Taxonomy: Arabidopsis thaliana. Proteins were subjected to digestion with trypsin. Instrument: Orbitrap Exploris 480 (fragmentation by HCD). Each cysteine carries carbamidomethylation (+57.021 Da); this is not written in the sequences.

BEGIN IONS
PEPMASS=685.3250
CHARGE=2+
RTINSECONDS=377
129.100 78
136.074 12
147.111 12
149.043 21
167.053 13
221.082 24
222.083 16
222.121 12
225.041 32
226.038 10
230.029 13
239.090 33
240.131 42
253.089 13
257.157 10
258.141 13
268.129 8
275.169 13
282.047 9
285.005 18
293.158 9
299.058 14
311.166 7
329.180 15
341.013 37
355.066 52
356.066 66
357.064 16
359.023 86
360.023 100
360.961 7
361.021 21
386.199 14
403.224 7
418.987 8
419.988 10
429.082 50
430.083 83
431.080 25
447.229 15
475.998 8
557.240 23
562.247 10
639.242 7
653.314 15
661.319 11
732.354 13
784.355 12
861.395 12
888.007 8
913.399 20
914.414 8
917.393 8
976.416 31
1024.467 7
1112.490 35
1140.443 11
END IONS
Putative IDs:
1) EKAQEMSYQQK (prob. 99%)
Modified residues: none
Theoretical neutral mass: 1368.6344 Da
Precursor error: +0.8 ppm
Share of listed intensity explained: 24%
Cleavages seen: 8 of 10
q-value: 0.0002
Observed mass: 1368.635 Da
Matched peaks: [(147.111, "y1"), (275.169, "y2"), (403.224, "y3"), (653.314, "y5"), (784.355, "y6"), (913.399, "y7"), (1112.490, "y9"), (258.141, "b2"), (329.180, "b3"), (129.100, "y1-H2O"), (257.157, "y2-H2O"), (386.199, "y3-NH3"), (240.131, "b2-H2O"), (311.166, "b3-H2O"), (136.074, "imm Y")]